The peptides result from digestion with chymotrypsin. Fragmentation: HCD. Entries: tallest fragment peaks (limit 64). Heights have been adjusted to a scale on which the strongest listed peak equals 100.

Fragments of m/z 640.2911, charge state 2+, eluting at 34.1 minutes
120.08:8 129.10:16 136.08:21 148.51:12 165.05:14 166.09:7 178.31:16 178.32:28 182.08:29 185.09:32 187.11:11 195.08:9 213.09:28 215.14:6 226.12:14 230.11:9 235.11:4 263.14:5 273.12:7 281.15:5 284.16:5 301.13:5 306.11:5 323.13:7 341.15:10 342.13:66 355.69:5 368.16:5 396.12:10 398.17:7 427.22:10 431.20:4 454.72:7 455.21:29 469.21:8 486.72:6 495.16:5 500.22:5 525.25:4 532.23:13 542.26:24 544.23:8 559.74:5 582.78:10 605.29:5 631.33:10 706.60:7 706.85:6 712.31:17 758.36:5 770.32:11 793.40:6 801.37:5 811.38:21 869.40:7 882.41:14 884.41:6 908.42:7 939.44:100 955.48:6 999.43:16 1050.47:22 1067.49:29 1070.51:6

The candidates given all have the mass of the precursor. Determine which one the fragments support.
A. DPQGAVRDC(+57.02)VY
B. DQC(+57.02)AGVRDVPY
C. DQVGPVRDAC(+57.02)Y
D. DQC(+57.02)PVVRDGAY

Candidate A, DPQGAVRDC(+57.02)VY.

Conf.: 0.99
What each peak is:
136.08	immonium Y
182.08	y1
185.09	a2
195.08	b2-H2O
213.09	b2
226.12	internal-PQ
263.14	y2-H2O
281.15	y2
323.13	b3-H2O
341.15	b3
398.17	b4
469.21	b5
500.22	b9++
525.25	y9-H2O++
582.78	y10++
712.31	y5
811.38	y6
882.41	y7
939.44	y8
999.43	b9
1050.47	y9-NH3
1067.49	y9